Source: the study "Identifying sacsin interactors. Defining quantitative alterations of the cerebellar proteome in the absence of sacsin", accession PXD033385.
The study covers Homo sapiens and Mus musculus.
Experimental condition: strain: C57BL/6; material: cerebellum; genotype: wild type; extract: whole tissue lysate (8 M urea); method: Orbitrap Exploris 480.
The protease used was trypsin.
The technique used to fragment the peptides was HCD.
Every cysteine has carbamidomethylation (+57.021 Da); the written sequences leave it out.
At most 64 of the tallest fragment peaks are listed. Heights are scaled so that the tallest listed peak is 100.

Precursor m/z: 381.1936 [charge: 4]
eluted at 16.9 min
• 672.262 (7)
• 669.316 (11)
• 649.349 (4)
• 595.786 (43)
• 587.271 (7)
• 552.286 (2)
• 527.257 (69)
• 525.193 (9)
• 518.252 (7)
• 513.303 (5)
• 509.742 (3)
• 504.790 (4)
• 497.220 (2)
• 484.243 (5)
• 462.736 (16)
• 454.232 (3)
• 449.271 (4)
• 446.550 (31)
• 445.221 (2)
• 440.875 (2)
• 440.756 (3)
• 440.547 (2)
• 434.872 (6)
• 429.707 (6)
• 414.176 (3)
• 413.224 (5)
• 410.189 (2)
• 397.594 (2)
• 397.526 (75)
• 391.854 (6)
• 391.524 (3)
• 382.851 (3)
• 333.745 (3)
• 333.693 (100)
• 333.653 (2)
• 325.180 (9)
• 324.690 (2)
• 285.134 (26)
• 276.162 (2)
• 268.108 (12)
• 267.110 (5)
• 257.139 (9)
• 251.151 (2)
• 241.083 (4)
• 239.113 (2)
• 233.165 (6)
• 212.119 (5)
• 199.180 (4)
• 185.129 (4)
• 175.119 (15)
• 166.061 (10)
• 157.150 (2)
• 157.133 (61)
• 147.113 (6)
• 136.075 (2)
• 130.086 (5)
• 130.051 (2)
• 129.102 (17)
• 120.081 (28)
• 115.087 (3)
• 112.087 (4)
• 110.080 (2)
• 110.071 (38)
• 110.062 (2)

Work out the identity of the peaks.
175.119 -> y_1 +R; 413.224 -> y_3 +HT; 333.693 -> y_5++ +PR; 462.736 -> y_7++ +EE; 527.257 -> y_8++ +E; 595.786 -> y_9++ +H; 397.526 -> y_9+++; 669.316 -> y_10++ +F; 446.550 -> y_10+++; 484.243 -> y_11+++ +I; 185.129 -> b_2 +AI; 649.349 -> y_5-NH3; 324.690 -> y_5-H2O++; 325.180 -> y_5-NH3++; 518.252 -> y_8-H2O++; 587.271 -> y_9-NH3++; 157.133 -> a_2; 239.113 -> HT internal; 257.139 -> FH-CO internal; 267.110 -> HE internal; 285.134 -> FH internal; 414.176 -> FHE internal; 525.193 -> HEEE internal; 110.071 -> immonium H; 112.087 -> immonium R-NH3; 120.081 -> immonium F

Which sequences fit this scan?
* AIFHEEEPRHTR, firm, 99%

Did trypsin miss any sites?
Missed cleavages: 1; C-terminal to R9.

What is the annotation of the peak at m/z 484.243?
At m/z 484.243: y_11+++, corresponding to the last 11 residues (IFHEEEPRHTR), charge 3+.

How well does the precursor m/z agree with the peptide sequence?
m/z calculated: 381.1944. Resulting error: -2.1 ppm.

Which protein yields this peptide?
AP-3 complex subunit delta-1 (Ap3d1, O54774, Mus musculus), residues 643 to 654.